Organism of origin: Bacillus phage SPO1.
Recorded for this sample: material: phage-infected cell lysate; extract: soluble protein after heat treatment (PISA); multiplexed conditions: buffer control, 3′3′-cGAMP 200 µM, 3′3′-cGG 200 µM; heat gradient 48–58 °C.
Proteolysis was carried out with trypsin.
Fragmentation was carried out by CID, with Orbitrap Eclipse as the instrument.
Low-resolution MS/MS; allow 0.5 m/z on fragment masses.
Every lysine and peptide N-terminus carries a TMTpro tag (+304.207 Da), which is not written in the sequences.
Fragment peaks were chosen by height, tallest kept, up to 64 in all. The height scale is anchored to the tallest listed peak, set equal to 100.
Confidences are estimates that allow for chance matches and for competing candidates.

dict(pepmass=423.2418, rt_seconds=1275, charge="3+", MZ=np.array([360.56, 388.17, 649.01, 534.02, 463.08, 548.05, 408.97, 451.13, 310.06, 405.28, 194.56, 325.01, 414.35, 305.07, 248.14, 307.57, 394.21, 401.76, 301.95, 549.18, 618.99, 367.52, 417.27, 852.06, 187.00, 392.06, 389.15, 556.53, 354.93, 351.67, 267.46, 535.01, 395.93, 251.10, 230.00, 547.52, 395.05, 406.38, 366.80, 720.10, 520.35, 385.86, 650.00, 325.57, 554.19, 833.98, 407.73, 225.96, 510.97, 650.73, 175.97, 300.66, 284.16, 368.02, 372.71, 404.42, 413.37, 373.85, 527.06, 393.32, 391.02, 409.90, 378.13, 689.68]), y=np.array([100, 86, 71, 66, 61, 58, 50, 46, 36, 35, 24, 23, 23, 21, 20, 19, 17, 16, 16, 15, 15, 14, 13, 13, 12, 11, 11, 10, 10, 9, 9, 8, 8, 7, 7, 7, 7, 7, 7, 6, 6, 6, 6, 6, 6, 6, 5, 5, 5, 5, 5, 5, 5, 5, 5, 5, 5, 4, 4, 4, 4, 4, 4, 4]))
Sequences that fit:
#1 SRTALEMR (fair, 75%)
Neutral mass: 1266.704 Da
Annotation: 618.99: y5; 310.06: y5++; 392.06: b1; 649.01: b3; 325.01: b3++; 351.67: b4-H2O++ or y6-H2O++; 360.56: y6++ or b4++; 548.05: y4 or b2; 650.00: b3 isotope